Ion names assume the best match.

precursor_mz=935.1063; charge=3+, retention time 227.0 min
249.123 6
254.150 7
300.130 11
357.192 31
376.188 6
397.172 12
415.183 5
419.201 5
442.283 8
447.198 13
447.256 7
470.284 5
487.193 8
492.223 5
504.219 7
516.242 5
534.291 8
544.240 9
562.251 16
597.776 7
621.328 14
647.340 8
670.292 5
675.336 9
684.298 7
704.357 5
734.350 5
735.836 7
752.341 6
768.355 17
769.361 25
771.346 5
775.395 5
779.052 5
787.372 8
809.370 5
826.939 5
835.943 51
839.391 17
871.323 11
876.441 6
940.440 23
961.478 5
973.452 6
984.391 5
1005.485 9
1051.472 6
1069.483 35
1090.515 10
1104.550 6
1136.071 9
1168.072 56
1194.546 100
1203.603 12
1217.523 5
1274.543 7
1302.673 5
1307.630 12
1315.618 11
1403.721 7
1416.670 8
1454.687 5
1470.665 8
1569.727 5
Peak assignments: 447.256: y5 | 534.291: y6 | 768.355: y8 | 839.391: y9 | 940.440: y10 | 1069.483: y11 | 1315.618: y13 | 1416.670: y14 | 300.130: b3 | 447.198: b4 | 504.219: b5 | 787.372: b8 | 973.452: b9 | 1217.523: b11 | 1274.543: b12 | 704.357: y8-CH4SO | 775.395: y9-CH4SO | 876.441: y10-CH4SO | 1005.485: y11-CH4SO | 1051.472: y11-H2O | 1104.550: y12-CH4SO | 487.193: b5-NH3 | 670.292: b7-H2O | 769.361: b8-H2O | 1470.665: b14-H2O | 419.201: a4 | 376.188: internal FVE | 415.183: internal DEGL
Rank 1: [Carbamidomethyl]-AGNFGPSVWDEGLTFVETAM[Oxidation]SSGGSVK
Posterior probability: 0.65
Neutral mass: 2802.297 Da

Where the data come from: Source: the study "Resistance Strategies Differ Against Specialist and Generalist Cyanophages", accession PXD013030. Conditions of this sample: organism: Synechococcus; treatment: cyanophage infection. Proteolysis: trypsin. Mass spectrometer: Q Exactive. Fragmentation method: HCD.